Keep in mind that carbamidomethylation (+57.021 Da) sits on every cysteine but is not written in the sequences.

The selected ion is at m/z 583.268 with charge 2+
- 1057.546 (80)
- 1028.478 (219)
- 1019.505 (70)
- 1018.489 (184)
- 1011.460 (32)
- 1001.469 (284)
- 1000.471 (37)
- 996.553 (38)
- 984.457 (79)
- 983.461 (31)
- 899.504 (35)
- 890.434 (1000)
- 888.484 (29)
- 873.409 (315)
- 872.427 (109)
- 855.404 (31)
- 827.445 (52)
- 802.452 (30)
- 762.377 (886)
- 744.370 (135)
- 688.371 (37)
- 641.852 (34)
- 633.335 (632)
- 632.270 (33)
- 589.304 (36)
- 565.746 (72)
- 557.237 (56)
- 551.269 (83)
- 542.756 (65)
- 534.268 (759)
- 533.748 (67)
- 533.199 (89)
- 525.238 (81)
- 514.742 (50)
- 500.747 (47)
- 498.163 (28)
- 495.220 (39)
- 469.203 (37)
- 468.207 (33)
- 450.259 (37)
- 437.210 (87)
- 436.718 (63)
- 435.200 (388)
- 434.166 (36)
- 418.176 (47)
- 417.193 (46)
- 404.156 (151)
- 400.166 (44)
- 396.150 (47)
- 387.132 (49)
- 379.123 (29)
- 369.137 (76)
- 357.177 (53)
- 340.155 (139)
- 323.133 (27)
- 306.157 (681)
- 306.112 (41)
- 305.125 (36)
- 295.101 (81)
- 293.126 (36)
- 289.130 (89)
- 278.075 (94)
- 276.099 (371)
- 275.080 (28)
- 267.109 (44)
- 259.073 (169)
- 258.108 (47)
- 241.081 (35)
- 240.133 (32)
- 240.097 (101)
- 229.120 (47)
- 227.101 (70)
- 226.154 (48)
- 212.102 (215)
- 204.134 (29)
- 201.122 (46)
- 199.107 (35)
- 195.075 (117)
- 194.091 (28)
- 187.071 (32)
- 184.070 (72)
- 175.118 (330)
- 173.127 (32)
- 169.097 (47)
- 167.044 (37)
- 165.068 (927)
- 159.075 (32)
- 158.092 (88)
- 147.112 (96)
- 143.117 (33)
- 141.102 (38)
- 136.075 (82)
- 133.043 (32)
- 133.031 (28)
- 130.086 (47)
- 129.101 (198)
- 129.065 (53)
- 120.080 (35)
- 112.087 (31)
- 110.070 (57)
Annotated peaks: 175.12 [y1 +R]; 306.16 [y2 +M]; 435.20 [y3 +E]; 534.27 [y4 +V]; 633.34 [y5 +V]; 762.38 [y6 +E]; 890.43 [y7 +Q]; 1018.49 [y8 +Q]; 276.10 [b2 +M(ox)Q]; 404.16 [b3 +Q]; 533.20 [b4 +E]; 632.27 [b5 +V]; 158.09 [y1-NH3]; 289.13 [y2-NH3]; 417.19 [y3-H2O]; 418.18 [y3-NH3]; 744.37 [y6-H2O]; 872.43 [y7-H2O]; 873.41 [y7-NH3]; 436.72 [y7-H2O²⁺]; 437.21 [y7-NH3²⁺]; 1001.47 [y8-NH3]; 500.75 [y8-H2O²⁺]; 212.10 [b2-CH4SO]; 259.07 [b2-NH3]; 387.13 [b3-NH3]; 469.20 [b4-CH4SO]; 551.27 [precursor-CH4SO²⁺]; 240.10 [int QE-H2O]; 258.11 [int QE]; 357.18 [int QEV]; 112.09 [Imm-R-NH3]
Candidates, best first:
#1 M(ox)QQEVVEMR: 0.99
Mods: oxidation on M1; Molecular formula: C46H80N14O17S2; Calculated monoisotopic mass: 1164.5267 Da; Share of listed intensity explained: 63%; Species: Homo sapiens; Residues the ladder does not order: none

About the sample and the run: The sample material stems from Homo sapiens. Conditions of this sample: strain: A549; material: cell lysate immunoprecipitate; extract: anti-FLAG immunoprecipitation. The proteins had been digested by trypsin. Mass spectrometer: Orbitrap Exploris 480. Fragmentation method: HCD.